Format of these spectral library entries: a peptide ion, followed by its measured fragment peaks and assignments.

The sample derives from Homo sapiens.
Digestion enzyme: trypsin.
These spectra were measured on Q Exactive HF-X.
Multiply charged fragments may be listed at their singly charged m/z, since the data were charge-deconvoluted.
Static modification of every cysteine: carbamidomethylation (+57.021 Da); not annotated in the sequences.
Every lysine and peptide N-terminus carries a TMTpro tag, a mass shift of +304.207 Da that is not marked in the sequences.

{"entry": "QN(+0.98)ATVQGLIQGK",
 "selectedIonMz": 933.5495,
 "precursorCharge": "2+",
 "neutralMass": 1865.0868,
 "ms2": {"110.072": 54, "138.055": 4, "146.093": 4, "155.093": 5, "173.150": 4, "175.119": 8, "179.170": 4, "200.103": 4, "201.124": 3, "230.170": 39, "232.177": 8, "233.180": 12, "240.098": 8, "248.194": 3, "249.099": 3, "257.124": 7, "266.125": 10, "299.172": [6, "int(QGL)"], "300.439": 4, "305.214": [29, "intact tag"], "309.202": 5, "311.135": 11, "322.242": 5, "323.226": 4, "337.162": 4, "344.146": 8, "373.723": 4, "376.252": 30, "388.288": 7, "394.184": 6, "405.279": [15, "a(1)"], "415.182": 3, "418.300": 4, "424.220": 5, "433.273": [55, "b(1)"], "451.285": 12, "451.320": [31, "y(1)"], "465.221": 4, "489.336": 20, "502.770": 4, "508.342": [55, "y(2)"], "532.794": 3, "548.301": [100, "b(2)"], "591.346": [4, "a(3)"], "596.823": 4, "617.395": 24, "619.376": [14, "y(3)-17"], "632.836": 3, "636.401": [43, "y(3)"], "676.362": 4, "692.392": [5, "a(4)"], "702.374": [3, "b(4)-18"], "718.443": 4, "720.387": [19, "b(4)"], "746.438": 50, "749.485": [27, "y(4)"], "789.480": 7, "791.460": [6, "a(5)"], "801.447": [6, "b(5)-18"], "808.358": 3, "817.476": 75, "819.453": [20, "b(5)"], "862.571": [5, "y(5)"], "919.592": [30, "y(6)"], "926.539": 31, "947.512": [19, "b(6)"], "954.533": 67, "971.560": 48, "1004.534": [23, "b(7)"], "1030.625": [6, "y(7)-17"], "1047.651": [18, "y(7)"], "1049.504": 5, "1054.598": 12, "1082.592": 76, "1089.626": [13, "a(8)"], "1099.607": [4, "b(8)-18"], "1099.620": 26, "1117.618": [26, "b(8)"], "1146.719": [6, "y(8)"], "1160.676": 6, "1182.657": 15, "1193.628": 8, "1210.651": 71, "1230.702": [15, "b(9)"], "1236.668": 23, "1247.764": [9, "y(9)"], "1281.687": 49, "1318.804": [34, "y(10)"], "1358.761": [8, "b(10)"], "1394.773": 7, "1433.830": [15, "y(11)"], "1491.774": 6, "1509.801": 13, "1607.803": 16, "1624.827": 34, "1687.939": 6, "1704.964": 22, "1709.980": 39, "1848.077": 5, "1866.097": [36, "prec"]}}
Confidence in the match: 0.99